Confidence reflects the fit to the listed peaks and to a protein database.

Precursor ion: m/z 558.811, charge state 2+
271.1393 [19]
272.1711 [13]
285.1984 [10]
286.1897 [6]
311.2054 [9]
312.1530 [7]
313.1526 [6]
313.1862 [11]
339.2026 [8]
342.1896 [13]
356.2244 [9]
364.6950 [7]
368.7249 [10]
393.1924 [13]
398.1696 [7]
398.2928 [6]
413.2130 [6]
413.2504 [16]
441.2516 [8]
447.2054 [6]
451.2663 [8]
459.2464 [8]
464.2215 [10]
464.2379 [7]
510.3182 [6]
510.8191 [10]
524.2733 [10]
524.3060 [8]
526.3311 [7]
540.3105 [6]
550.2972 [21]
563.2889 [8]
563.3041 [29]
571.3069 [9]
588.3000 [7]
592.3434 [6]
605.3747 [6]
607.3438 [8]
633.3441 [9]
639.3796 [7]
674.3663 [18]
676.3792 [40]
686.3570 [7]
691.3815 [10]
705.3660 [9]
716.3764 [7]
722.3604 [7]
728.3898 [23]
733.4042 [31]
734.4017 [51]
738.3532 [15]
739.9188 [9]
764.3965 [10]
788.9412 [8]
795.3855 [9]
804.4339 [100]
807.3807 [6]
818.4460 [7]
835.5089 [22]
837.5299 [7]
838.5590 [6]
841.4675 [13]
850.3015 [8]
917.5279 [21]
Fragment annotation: 313.19 (b4), 393.19 (y3), 413.25 (a6), 441.25 (b6), 447.21 (y4-NH3), 464.22 (y4), 550.30 (p-NH3 2+), 563.30 (y5), 676.38 (y6), 716.38 (y7-NH3), 733.40 (y7), 804.43 (y8), 917.53 (y9)
Shortlist: {"GAALAGLVAMSR": "99%"}
Modified residues: none; Chemical formula: C47H85N15O14S; Bond coverage: 7 of 11; From protein: Citrate lyase beta subunit (CCNA_03094, A0A0H3CAR4); Position in protein: 71-82; Protein's organism: Caulobacter vibrioides; Precursor neutral mass: 1115.607 Da; Residues the ladder does not order: G1-A3, M10-R12

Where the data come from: The sample was obtained from Caulobacter vibrioides NA1000. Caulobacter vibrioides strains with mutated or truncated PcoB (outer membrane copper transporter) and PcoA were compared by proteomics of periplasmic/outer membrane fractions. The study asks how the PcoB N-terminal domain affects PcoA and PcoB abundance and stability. Recorded for this sample: strain: NA1000; medium: PYE. Peptides were produced with trypsin as the protease. These spectra were measured on timsTOF Pro.